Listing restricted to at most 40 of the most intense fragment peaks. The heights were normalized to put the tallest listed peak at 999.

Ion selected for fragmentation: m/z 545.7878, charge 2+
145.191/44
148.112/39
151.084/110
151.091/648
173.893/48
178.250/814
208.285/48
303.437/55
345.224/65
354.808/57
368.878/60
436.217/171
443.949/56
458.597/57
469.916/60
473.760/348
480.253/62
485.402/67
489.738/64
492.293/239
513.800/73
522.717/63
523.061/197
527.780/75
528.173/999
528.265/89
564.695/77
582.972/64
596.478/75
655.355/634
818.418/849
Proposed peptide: GSKYYFAVR
How sure: 99%
Explained intensity: 37% | Bonds covered: 5 of 8 | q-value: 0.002
Peak assignments: y6 at 818.418, y5 at 655.355, y7++ at 473.760, y4 at 492.293, b4 at 436.217, y3 at 345.224

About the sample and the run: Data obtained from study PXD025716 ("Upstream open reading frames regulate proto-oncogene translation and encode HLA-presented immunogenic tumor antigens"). The sample material stems from Homo sapiens. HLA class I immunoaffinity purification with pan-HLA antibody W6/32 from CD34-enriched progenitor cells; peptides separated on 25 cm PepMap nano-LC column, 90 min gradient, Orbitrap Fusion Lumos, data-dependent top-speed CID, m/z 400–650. Recorded for this sample: material: CD34-enriched hematopoietic progenitor cells from mobilized blood; clinical group: benign (no hematological malignancy); extract: HLA class I peptides (W6/32 immunoaffinity); method: nano-LC-MS/MS, Orbitrap Fusion Lumos, CID, positive. These peptides were analyzed without prior protease digestion. The method of fragmentation was CID.